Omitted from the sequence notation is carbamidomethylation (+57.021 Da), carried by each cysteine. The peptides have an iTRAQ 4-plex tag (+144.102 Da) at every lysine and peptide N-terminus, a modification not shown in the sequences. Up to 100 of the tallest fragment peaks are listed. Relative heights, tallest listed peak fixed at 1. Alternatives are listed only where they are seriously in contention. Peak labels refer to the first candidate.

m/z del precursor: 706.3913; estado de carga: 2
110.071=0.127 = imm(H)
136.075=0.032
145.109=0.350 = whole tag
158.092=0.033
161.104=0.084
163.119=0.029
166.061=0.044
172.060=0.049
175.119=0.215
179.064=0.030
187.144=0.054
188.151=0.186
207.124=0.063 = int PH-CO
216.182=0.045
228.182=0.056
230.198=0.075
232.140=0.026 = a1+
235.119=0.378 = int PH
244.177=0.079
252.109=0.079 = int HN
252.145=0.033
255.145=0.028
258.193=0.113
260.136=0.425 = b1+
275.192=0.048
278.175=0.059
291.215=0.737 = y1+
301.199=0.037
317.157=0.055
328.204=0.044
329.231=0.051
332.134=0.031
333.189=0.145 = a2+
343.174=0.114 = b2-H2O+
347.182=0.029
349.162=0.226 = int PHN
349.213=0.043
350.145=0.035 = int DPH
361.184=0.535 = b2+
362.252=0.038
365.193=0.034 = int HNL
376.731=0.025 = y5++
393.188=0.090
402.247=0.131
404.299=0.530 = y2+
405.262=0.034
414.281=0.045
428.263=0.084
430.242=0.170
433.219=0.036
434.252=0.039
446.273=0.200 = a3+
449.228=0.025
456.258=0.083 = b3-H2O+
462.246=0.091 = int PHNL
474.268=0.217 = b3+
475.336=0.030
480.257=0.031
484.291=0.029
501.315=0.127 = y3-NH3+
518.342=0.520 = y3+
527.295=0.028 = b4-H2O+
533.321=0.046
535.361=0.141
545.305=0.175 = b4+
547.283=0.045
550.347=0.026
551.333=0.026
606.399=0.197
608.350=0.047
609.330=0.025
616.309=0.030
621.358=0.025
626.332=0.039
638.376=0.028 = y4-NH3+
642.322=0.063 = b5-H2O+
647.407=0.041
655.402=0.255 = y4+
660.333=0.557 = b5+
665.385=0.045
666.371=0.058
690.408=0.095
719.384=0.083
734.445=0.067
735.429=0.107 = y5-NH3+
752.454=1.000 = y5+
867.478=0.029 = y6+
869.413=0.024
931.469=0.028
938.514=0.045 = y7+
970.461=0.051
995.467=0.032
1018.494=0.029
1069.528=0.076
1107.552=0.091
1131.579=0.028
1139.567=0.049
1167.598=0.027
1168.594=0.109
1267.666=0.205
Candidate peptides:
* DTIADPHNLK (high, 99%)
Elemental formula: C56[13C]6H102N16[15N]2O19; Bonds covered: 9 of 9; Protein: Oxaloacetate tautomerase Fahd2a, mitochondrial (Fahd2a, Q3TC72); Species: Mus musculus

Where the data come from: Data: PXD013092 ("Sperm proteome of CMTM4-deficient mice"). The material is from Mus musculus. Sample conditions: material: sperm; itraq mix: Cmtm4 knockout and wild type. Peptides were generated by digestion with trypsin. Acquisition instrument: Q Exactive.